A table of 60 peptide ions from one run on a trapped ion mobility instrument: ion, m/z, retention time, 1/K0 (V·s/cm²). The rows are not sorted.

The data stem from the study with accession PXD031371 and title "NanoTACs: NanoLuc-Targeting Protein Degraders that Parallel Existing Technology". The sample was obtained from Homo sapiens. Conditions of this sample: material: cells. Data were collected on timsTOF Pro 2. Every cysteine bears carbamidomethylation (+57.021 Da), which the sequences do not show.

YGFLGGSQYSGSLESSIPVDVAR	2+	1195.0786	98.7	1.271
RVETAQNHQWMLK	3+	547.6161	42.4	0.846
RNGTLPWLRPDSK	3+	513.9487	52.9	0.798
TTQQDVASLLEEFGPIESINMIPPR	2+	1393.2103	114.6	1.365
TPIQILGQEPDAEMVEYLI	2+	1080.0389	116.6	1.189
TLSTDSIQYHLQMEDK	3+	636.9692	70.5	0.875
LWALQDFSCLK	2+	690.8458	99.0	0.970
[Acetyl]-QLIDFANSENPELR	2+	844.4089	63.1	1.070
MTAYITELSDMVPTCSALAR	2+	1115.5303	103.3	1.228
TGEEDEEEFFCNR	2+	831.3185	66.7	1.012
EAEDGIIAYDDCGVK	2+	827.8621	67.9	1.034
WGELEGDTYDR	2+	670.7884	62.0	0.936
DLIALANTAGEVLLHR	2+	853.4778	108.9	1.144
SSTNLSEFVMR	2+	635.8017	72.9	0.917
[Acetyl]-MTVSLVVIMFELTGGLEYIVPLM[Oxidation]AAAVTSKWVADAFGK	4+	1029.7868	111.0	1.110
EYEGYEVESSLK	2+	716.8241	61.7	0.983
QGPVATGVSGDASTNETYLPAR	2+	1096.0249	67.0	1.163
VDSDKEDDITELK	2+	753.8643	47.4	0.999
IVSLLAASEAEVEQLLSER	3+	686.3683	117.0	0.917
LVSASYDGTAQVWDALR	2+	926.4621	93.5	1.110
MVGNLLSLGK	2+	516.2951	77.4	0.836
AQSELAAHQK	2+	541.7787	11.2	0.862
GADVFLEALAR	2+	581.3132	93.9	0.913
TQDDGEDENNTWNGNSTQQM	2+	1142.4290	60.8	1.167
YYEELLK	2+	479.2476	60.2	0.851
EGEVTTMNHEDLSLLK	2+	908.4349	71.1	1.131
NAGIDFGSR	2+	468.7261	56.6	0.765
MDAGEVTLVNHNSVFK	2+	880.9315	71.2	1.115
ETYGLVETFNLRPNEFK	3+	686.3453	92.2	0.906
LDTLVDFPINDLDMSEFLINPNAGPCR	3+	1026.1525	116.4	1.134
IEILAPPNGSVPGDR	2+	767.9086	74.7	1.006
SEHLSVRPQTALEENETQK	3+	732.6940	47.5	0.898
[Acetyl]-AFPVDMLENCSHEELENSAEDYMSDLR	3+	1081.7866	110.9	1.128
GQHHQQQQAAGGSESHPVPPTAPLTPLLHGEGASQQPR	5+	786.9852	59.7	1.018
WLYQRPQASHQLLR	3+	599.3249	57.8	0.857
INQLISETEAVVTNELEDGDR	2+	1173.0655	107.7	1.239
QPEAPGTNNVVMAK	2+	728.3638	47.9	0.977
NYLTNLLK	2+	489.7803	84.1	0.850
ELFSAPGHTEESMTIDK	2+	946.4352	67.7	1.133
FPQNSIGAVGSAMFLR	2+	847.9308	95.7	1.061
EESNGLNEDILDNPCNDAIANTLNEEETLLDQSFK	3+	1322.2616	115.7	1.183
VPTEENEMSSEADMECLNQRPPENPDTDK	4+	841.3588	70.0	0.978
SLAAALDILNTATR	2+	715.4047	91.9	1.000
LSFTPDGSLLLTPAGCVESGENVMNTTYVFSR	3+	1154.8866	110.2	1.098
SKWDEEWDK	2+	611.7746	49.4	0.875
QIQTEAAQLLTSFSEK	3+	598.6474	96.8	0.872
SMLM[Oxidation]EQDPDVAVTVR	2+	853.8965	71.7	1.051
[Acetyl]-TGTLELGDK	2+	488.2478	19.2	0.798
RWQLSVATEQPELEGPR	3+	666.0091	77.2	0.853
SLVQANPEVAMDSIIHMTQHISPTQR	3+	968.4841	102.4	1.082
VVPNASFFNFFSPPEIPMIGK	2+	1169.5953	115.3	1.272
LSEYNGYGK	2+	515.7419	43.2	0.845
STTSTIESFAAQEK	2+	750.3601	65.0	0.993
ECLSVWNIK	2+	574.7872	77.1	0.888
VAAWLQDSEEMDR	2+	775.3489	73.7	1.012
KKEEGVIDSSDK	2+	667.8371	11.4	0.916
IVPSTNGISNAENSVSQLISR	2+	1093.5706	95.1	1.206
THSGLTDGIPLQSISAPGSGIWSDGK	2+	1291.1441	94.9	1.291
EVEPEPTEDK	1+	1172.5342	34.1	1.523
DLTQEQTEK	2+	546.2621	15.2	0.824